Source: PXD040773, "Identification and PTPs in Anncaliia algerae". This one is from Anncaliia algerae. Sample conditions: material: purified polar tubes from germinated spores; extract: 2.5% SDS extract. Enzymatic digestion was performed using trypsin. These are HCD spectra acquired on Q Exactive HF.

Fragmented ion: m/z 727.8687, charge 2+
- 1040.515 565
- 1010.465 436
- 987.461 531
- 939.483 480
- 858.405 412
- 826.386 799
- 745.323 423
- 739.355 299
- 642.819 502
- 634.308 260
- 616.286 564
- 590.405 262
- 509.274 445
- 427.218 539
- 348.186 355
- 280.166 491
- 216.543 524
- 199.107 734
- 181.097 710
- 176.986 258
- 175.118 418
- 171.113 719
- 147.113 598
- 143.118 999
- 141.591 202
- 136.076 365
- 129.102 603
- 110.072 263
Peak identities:
ion	m/z
y1	147.113
y3	348.186
y5	616.286
y6	745.323
y7	858.405
y8	987.461
y11++	642.819
b2	171.113
y1-H2O	129.102
y11-NH3++	634.308
a2	143.118
internal PT-H2O	181.097
internal PT	199.107
internal PTVE	427.218
imm. H	110.072
Top hit: GIPTVEIEMHSNK
Certainty: secure
Alternative assignments: none
Mods: none
Elemental formula: C62H103N17O21S
Calculated monoisotopic mass: 1453.7235 Da
Matched intensity: 60%
Backbone bonds with an ion: 7 of 12
Observed mass: 1453.723 Da
Order taken from the database: G1-I2, P3-V5, M9-H10, S11-N12